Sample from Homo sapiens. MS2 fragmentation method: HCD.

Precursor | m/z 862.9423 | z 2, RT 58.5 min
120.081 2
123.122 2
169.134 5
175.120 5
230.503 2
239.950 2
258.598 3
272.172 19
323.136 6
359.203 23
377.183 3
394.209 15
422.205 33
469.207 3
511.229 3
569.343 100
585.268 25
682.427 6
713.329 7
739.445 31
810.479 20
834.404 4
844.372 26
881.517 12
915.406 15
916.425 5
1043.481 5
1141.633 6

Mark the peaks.
175.120 is y1 | 272.172 is y2 | 359.203 is y3 | 569.343 is y5 | 682.427 is y6 | 739.445 is y7 | 810.479 is y8 | 881.517 is y9 | 323.136 is b3 | 422.205 is b4 | 585.268 is b5 | 713.329 is b6 | 844.372 is b7 | 915.406 is b8 | 394.209 is a4

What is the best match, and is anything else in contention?
(-17.03)-QNPVYQMAAGLPLSPR
P(correct): 0.99

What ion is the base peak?
For m/z 569.343, the assignment is y5: the last 5 residues (PLSPR), charge 1+.

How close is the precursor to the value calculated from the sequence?
A theoretical m/z of 862.9431 puts the error at -0.9 ppm.

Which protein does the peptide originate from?
Disabled homolog 2-interacting protein (DAB2IP, Q5VWQ8), residues 829 to 844.